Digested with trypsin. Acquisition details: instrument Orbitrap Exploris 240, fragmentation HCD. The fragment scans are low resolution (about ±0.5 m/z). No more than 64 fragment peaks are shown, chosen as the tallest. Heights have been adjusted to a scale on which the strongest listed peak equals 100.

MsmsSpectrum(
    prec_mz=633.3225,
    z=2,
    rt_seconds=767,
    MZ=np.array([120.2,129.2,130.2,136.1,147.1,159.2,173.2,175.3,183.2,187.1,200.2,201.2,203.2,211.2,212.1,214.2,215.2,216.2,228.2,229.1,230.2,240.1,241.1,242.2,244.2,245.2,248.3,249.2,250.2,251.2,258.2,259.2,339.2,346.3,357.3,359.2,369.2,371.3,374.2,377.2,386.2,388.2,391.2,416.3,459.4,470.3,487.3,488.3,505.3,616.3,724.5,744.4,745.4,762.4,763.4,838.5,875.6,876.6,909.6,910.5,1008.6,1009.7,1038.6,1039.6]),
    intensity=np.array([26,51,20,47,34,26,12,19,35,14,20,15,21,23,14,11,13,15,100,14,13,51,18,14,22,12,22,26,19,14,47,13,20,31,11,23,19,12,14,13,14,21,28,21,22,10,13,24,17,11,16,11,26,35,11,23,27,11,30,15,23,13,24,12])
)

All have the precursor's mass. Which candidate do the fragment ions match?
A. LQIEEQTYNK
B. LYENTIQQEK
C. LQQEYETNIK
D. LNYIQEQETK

Select D (LNYIQEQETK). How many b and y ions match? 3 for A, 1 for B, 3 for C and 9 for D.

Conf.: firm
Assigned peaks: y1-18 129.2, imm. Y 136.1, y1 147.1, a2 200.2, b2-17 211.2, b2 228.2, y2 248.3, y3-18 359.2, b3-17 374.2, y3 377.2, b3 391.2, b4-17 or y4-18 487.3, y4-17 488.3, y4 505.3, y5-18 616.3, b6-17 or y6-18 744.4, y6 762.4, y6+i 763.4, y7 875.6, y7+i 876.6, y8 1038.6, y8+i 1039.6